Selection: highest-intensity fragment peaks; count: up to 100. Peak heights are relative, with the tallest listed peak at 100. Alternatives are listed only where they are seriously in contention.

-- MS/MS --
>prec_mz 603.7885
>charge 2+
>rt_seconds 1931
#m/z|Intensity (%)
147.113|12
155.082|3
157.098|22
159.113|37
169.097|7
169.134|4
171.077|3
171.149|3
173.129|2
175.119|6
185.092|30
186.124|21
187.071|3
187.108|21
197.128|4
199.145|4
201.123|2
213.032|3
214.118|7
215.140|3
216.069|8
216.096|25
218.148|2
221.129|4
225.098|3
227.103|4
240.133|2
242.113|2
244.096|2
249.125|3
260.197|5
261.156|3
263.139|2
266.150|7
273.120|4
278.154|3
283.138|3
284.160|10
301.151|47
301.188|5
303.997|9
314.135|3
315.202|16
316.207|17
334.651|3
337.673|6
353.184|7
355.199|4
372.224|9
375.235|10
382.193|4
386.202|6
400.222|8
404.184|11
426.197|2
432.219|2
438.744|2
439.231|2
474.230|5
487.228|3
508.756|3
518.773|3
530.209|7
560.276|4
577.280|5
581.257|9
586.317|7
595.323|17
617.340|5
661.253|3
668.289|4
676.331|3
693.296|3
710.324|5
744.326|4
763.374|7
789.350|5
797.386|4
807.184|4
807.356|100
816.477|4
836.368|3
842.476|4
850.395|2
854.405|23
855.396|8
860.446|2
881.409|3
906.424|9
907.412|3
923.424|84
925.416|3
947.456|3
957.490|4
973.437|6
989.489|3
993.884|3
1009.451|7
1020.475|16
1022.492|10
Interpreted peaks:
* 147.11 = y1
* 278.15 = y2
* 581.26 = y5
* 807.36 = y7
* 404.18 = y7 2+
* 906.42 = y8
* 1020.48 = y9
* 560.28 = y10 2+
* 187.11 = b2
* 301.15 = b3
* 400.22 = b4
* 789.35 = y7-H2O
* 169.10 = b2-H2O
* 283.14 = b3-H2O
* 159.11 = a2
* 372.22 = a4
* 314.14 = int(PES)
* 530.21 = int(PESSE)
* 661.25 = int(PESSEM)
Peptide call: SVNVPESSEMK
Chance of being right: 99%
PTMs: none
Bond coverage: 7 of 10
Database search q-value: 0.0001
Protein match: Zinc finger protein 638 (ZNF638, A0AAA9TB71)
Location: 995-1005

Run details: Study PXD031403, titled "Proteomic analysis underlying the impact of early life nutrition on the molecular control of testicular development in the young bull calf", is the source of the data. Taxon: Bos taurus. Sample conditions: material: testes parenchyma. The protease here was trypsin. Fragmentation: HCD; instrument: Q Exactive.